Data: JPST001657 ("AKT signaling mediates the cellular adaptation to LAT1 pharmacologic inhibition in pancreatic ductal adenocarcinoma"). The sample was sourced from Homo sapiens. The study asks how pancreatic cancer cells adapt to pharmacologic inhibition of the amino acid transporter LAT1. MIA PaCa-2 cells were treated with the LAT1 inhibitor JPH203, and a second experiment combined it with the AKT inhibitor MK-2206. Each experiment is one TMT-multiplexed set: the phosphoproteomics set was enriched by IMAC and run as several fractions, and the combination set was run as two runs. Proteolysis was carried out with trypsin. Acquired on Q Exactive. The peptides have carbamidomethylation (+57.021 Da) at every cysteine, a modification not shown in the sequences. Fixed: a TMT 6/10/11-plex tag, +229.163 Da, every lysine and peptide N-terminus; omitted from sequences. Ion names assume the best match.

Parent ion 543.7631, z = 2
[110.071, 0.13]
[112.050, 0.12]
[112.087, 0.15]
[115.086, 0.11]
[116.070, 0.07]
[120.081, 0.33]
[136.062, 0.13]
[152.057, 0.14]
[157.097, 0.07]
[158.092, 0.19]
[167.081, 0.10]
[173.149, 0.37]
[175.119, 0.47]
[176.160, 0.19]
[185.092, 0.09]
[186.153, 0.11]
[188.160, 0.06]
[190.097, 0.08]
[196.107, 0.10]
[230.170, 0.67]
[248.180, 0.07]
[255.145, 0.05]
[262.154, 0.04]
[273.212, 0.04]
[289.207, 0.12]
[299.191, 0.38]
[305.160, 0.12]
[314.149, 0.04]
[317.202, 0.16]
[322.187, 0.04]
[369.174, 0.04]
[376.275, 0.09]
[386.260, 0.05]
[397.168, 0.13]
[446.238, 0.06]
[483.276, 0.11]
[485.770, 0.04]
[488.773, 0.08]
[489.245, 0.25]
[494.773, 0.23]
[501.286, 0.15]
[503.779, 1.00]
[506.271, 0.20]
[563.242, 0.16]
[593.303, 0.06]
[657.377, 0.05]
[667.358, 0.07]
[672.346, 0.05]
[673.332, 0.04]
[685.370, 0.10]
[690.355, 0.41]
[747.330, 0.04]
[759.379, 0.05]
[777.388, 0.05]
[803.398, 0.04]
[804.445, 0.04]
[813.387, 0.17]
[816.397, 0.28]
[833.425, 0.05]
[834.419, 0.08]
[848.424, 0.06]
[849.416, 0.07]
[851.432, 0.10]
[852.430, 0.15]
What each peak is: y1 at 175.119 | y2 at 322.187 | y4 at 506.271 | y5 at 593.303 | y6 at 690.355 | b1 at 397.168 | y1-NH3 at 158.092 | y2-NH3 at 305.160 | y4-NH3 at 489.245 | y6-H2O at 672.346 | y6-NH3 at 673.332 | b3-H3PO4 at 483.276 | b3-H2O at 563.242 | b5-H3PO4 at 667.358 | b5-H2O at 747.330 | a1 at 369.174 | prec-H3PO4++ at 494.773 | R-NH3 immonium at 112.087 | F immonium at 120.081 | tag ion at 230.170
What it could be:
1. S[+79.9663]PSPSFR | firm
Precursor error: +0.6 ppm; Cleavages seen: 5 of 6; Protein's organism: Homo sapiens; Stretches of unproven order: P4-S5